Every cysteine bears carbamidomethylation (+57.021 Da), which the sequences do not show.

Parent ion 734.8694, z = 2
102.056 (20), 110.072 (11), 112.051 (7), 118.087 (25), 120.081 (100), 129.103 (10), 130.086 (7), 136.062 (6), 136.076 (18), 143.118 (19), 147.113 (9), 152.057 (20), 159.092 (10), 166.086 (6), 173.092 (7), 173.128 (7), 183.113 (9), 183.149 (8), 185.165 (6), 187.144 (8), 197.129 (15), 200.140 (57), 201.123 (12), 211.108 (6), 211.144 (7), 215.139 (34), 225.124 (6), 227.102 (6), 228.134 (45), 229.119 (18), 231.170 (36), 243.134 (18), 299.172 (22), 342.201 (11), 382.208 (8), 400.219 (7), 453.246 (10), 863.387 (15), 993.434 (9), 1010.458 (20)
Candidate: NLATAYDNFVELV (99%)
Modifications: none; Monoisotopic mass: 1467.7246 Da; Precursor error: -0.2 ppm; Matched intensity: 75%; Cleavages seen: 7 of 12; Cleavage: one end was not made by the enzyme; Stretches of unproven order: N1-L2, A5-N8, V10-E11
Marked peaks: y1 at 118.087 | y2 at 231.170 | b2 at 228.134 | b3 at 299.172 | b4 at 400.219 | b8 at 863.387 | b9 at 1010.458 | y3-18 at 342.201 | b2-17 at 211.108 | b4-18 at 382.208 | b5-18 at 453.246 | b9-17 at 993.434 | a2 at 200.140 | AT internal at 173.092 | VE-28 internal at 201.123 | EL-28 internal at 215.139 | EL-18 internal at 225.124 | VE internal at 229.119 | EL internal at 243.134 | immonium E at 102.056 | immonium F at 120.081 | immonium Y at 136.076

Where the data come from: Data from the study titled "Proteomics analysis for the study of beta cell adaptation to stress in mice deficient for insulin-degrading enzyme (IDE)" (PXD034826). The sample material stems from Mus musculus. Conditions of this sample: strain: NOD; material: pancreatic islets. Proteins were proteolysed with trypsin. Which instrument? timsTOF. Processing: isotope clusters collapsed and converted to charge 1; other peaks left as measured.